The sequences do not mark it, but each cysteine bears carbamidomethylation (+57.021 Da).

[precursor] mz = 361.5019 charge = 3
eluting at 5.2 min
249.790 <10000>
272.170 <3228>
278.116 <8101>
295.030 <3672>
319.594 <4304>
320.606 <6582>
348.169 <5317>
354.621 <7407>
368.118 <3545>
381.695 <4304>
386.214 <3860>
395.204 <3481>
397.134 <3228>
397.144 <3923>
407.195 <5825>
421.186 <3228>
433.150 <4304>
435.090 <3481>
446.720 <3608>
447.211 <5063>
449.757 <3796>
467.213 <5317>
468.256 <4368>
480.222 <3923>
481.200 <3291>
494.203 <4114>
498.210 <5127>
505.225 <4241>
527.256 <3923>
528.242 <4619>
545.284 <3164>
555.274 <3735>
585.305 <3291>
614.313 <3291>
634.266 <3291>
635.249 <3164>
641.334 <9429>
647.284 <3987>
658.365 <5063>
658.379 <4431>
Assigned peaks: DDH internal 368.118 | y8-H2O²⁺ 446.720 | y8-NH3²⁺ 447.211 | DHLN internal 480.222 | y5-NH3 528.242 | y5 545.284 | b6-H2O 634.266 | b6-NH3 635.249 | y6-NH3 641.334 | y6 658.365
Possible sequences:
1) GDDHLNNAAR - 60%
2) another sequence or form - 40%

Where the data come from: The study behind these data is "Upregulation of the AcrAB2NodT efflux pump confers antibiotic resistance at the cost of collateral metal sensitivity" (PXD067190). Species of origin: Caulobacter vibrioides. Experimental condition: material: whole cells (total protein fraction). Protease for the digest: trypsin. The peptides were measured on timsTOF Pro.